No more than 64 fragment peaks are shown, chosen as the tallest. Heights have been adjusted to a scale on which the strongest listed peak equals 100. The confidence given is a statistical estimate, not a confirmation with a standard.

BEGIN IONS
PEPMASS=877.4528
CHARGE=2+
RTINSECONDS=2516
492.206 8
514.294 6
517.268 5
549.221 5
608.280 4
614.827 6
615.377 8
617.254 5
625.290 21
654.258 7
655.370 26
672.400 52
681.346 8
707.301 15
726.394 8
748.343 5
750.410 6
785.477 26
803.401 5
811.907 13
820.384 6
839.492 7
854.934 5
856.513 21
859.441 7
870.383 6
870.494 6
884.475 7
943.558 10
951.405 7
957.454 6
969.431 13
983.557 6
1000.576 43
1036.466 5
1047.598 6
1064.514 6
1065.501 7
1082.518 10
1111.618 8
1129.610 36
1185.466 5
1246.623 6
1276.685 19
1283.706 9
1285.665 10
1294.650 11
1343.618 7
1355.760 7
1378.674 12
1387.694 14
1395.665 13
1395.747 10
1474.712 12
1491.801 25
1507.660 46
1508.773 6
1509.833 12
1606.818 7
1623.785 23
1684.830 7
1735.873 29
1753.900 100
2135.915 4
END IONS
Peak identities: y5 615.377, y6 672.400, y7 785.477, y8 856.513, y9 943.558, y10 1000.576, y11 1129.610, y12 1276.685, y14 1491.801, b5 625.290, b9 969.431, b10 1082.518, b13 1395.665, b14 1508.773, b15^2+ 811.907, y6-NH3 655.370, y8-NH3 839.492, y10-NH3 983.557, y11-H2O 1111.618, y13-NH3 1387.694, y14-NH3 1474.712, b5-NH3 608.280, b9-H2O 951.405, b10-H2O 1064.514, b10-NH3 1065.501, b13-NH3 1378.674, b15-NH3^2+ 803.401, precursor 1753.900, internal-SQFE 492.206
Call: YVSQFEGSALGKQLNL (confidence 99%)
Molecular formula: C79H124N20O25 | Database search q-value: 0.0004 | Species: Homo sapiens | Order not fixed by the main ion series: Y1-V2, S3-Q4, K12-Q13

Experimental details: In terms of species, the sample is from Homo sapiens. Sample conditions: material: pleural effusion cells; clinical group: epithelioid malignant pleural mesothelioma; extract: HLA class I peptides (W6/32 immunoprecipitation). No digest: the peptides were measured without adding a protease. The instrument used was Bruker Daltonics timsTOF series.